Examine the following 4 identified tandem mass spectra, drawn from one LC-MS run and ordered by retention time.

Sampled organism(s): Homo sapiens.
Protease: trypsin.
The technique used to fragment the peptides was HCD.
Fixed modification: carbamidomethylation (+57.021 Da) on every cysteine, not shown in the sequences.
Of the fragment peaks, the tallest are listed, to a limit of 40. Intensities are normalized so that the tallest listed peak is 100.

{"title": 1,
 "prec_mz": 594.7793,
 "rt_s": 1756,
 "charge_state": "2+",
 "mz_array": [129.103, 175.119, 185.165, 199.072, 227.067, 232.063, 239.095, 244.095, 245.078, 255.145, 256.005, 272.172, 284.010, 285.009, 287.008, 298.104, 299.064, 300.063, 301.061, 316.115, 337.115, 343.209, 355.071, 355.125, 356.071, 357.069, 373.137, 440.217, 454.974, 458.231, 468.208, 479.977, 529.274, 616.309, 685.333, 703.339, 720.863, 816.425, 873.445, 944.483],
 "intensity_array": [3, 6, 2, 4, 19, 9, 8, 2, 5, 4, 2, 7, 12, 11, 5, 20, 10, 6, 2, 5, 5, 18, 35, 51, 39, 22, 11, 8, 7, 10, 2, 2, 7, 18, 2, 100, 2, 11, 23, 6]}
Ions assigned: y1+ = 175.119, b2-H2O+ = 227.067, int DAG = 244.095, b2+ = 245.078, y2-NH3+ = 255.145, y2+ = 272.172, b3-H2O+ = 298.104, b3+ = 316.115, y3+ = 343.209, b4-H2O+ = 355.125, b4+ = 373.137, b5-H2O+ = 468.208, y5+ = 529.274, y6+ = 616.309, y7-H2O+ = 685.333, y7+ = 703.339, y8+ = 816.425, y9+ = 873.445, y10+ = 944.483
Putative peptide: [+42.0106]-SDAGISSADAPR (0.99)
Precursor error: +1.9 ppm

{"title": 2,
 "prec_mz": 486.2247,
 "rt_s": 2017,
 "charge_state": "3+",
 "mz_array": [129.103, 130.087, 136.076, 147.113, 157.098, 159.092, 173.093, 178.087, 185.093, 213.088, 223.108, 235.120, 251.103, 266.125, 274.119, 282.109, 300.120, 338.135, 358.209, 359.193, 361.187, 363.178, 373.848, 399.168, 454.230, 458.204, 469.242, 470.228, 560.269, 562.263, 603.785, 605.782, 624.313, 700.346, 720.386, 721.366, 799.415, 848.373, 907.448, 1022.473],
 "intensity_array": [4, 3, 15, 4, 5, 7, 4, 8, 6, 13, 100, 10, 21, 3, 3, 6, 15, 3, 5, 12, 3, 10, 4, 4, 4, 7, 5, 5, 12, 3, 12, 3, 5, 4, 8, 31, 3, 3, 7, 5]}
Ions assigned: y1-H2O+ = 129.103, y1-NH3+ = 130.087, immonium Y = 136.076, y1+ = 147.113, int SP-CO = 157.098, immonium W = 159.092, int SP = 185.093, int PD = 213.088, a2+ = 223.108, int PH = 235.120, b2+ = 251.103, int HQ = 266.125, int SPD-H2O = 282.109, int SPD = 300.120, b3+ = 338.135, y3+ = 359.193, y6++ = 361.187, int PHQ = 363.178, y9+++ = 373.848, int PDW = 399.168, y7++ = 454.230, y4-H2O+ = 469.242, y4-NH3+ = 470.228, y9++ = 560.269, y10++ = 603.785, y5+ = 624.313, y6+ = 721.366, y7+ = 907.448, y8+ = 1022.473
Putative peptide: SYSPDWPHQPN[+0.9840]K (0.90) / SYSPDWPHQ[+0.9840]PNK (0.05)
The peaks do not settle the modification site.
Precursor error: +7.1 ppm

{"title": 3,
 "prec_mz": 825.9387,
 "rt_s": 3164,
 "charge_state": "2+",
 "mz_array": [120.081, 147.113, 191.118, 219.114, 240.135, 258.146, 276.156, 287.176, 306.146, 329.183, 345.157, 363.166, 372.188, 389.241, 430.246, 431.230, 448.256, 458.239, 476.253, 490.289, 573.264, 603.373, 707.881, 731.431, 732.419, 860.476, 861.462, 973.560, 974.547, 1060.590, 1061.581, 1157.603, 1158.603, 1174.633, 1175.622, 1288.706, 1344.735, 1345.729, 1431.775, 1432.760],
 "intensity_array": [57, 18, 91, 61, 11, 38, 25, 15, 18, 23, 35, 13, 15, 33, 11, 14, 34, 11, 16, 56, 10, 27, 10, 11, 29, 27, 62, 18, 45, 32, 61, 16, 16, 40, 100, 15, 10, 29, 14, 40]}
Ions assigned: immonium F = 120.081, y1+ = 147.113, a2+ = 191.118, b2+ = 219.114, y2-H2O+ = 258.146, y2+ = 276.156, b3+ = 306.146, b4-H2O+ = 345.157, b4+ = 363.166, int SGLN = 372.188, y3+ = 389.241, y7++ = 431.230, a5+ = 448.256, b5-H2O+ = 458.239, b5+ = 476.253, y4+ = 490.289, b6-NH3+ = 573.264, y5+ = 603.373, y13-H2O++ = 707.881, y6+ = 732.419, y7+ = 861.462, y8+ = 974.547, y9+ = 1061.581, y10-H2O+ = 1157.603, y10-NH3+ = 1158.603, y10+ = 1175.622, y11+ = 1288.706, y12+ = 1345.729, y13+ = 1432.760
Putative peptide: AFSGLNSLEQ[+0.9840]LTLEK (0.85) / AFSGLN[+0.9840]SLEQLTLEK (0.15)
The peaks do not settle the modification site.
Precursor error: +7.0 ppm

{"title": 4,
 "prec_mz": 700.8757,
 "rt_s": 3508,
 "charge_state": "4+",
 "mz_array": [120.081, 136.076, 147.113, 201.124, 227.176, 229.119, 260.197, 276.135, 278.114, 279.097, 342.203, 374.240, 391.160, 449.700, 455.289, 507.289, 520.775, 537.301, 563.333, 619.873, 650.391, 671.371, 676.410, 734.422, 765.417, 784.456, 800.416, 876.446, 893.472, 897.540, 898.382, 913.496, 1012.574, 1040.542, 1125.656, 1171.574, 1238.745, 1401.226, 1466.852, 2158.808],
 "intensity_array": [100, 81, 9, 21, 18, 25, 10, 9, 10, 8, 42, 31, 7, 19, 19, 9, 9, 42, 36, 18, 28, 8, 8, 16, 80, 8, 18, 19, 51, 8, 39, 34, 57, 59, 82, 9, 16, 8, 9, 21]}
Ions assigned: immonium F = 120.081, immonium Y = 136.076, y1+ = 147.113, a2+ = 201.124, int IL = 227.176, b2+ = 229.119, y2+ = 260.197, int FQ = 276.135, int YN = 278.114, int DY = 279.097, b3+ = 342.203, y3+ = 374.240, int FQD = 391.160, int ILLD = 455.289, y8++ = 520.775, y4+ = 537.301, b10++ = 563.333, b11++ = 619.873, y5+ = 650.391, b12++ = 676.410, y6+ = 765.417, b7+ = 800.416, y7-NH3+ = 876.446, y7+ = 893.472, b8+ = 913.496, b9+ = 1012.574, y8+ = 1040.542, b10+ = 1125.656, y9+ = 1171.574, b11+ = 1238.745, b13+ = 1466.852
Putative peptide: LDISENKIVILLDYMFQDLYNLK (0.99)
Precursor error: -1.1 ppm